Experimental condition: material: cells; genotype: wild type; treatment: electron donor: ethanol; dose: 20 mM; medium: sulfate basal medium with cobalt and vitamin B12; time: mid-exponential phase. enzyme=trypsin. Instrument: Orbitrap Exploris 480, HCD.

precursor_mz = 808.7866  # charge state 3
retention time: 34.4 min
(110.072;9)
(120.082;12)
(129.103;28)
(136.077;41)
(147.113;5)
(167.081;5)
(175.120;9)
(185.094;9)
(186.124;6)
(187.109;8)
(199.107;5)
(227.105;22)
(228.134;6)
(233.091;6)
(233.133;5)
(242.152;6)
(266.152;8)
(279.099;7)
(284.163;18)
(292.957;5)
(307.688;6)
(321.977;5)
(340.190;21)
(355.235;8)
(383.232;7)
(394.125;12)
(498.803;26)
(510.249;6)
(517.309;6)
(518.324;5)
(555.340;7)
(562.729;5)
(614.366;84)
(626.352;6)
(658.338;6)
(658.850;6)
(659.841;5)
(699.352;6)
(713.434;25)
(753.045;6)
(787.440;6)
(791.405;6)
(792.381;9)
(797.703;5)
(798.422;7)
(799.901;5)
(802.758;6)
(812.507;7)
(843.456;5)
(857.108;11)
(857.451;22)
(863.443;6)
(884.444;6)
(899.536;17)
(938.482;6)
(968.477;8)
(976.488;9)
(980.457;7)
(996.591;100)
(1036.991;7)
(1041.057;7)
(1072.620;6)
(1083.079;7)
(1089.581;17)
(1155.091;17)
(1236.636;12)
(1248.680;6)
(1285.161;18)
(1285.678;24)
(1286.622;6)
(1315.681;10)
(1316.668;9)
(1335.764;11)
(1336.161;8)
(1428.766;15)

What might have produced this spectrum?
INKPGGVYM[+15.9949]LPELPSVVPGALTR [near certain, 98%]

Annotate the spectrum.
136.077: immonium Y; 167.081: PS-H2O internal; 175.120: y1; 185.094: PS internal; 186.124: y3-H2O(2+); 187.109: SV internal; 199.107: PE-CO internal; 227.105: PE internal; 228.134: b2; 242.152: GAL internal; 284.163: b6(2+); 307.688: y6(2+); 340.190: LPE internal; 383.232: PSVV internal; 498.803: y10(2+); 517.309: y5; 555.340: y11(2+); 614.366: y6; 658.338: b12(2+); 713.434: y7; 798.422: b15-NH3(2+); 812.507: y8; 899.536: y9; 976.488: b9; 996.591: y10; 1089.581: b10; 1315.681: b12; 1335.764: y13; 1428.766: b13